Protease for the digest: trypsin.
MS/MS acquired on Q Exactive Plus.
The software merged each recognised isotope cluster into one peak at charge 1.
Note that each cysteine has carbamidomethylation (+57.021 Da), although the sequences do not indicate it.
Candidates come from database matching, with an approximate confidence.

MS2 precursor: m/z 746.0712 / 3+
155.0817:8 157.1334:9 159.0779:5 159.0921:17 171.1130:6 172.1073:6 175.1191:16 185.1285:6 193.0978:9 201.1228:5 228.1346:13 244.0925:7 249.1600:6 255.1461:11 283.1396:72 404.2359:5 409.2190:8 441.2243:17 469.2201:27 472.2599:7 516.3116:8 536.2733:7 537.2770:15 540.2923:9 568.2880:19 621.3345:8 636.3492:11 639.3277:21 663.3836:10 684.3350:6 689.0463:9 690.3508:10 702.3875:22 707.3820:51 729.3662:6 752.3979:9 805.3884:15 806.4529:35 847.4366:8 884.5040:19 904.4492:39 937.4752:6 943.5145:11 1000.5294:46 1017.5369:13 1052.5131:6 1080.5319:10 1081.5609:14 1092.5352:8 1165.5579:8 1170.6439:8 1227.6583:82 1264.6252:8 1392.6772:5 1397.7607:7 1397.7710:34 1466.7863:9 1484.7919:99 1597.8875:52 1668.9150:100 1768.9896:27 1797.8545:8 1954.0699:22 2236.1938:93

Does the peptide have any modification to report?
No reportable modification.

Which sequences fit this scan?
PGQWVAISGIGGLGHVAVQYAR (99%)

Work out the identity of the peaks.
155.0817 → b2+
157.1334 → int. AI-CO
159.0921 → imm(W)
171.1130 → int. VA
175.1191 → y1+
185.1285 → int. AI
201.1228 → int. IS
228.1346 → int. VQ
255.1461 → a3+
283.1396 → b3+
409.2190 → y3+
441.2243 → a4+
469.2201 → b4+
472.2599 → y8++
537.2770 → y4+
540.2923 → a5+
568.2880 → b5+
636.3492 → y5+
639.3277 → b6+
690.3508 → y6-NH3+
707.3820 → y6+
752.3979 → b7+
806.4529 → y7+
884.5040 → y18++
943.5145 → y8+
1000.5294 → y9+
1170.6439 → y11+
1227.6583 → y12+
1397.7607 → y14+
1466.7863 → y15-H2O+
1484.7919 → y15+
1597.8875 → y16+
1668.9150 → y17+
1954.0699 → y19+
2236.1938 → parent+

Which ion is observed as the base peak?
Ion y17+ is the peak at m/z 1668.9150: the last 17 residues (AISGIGGLGHVAVQYAR), charge 1+.

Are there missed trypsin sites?
No site was missed.

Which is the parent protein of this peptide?
alcohol dehydrogenase (adhP, A0A0C6F4Y3), residues 170 to 191 (other genes whose proteins hold it: 1).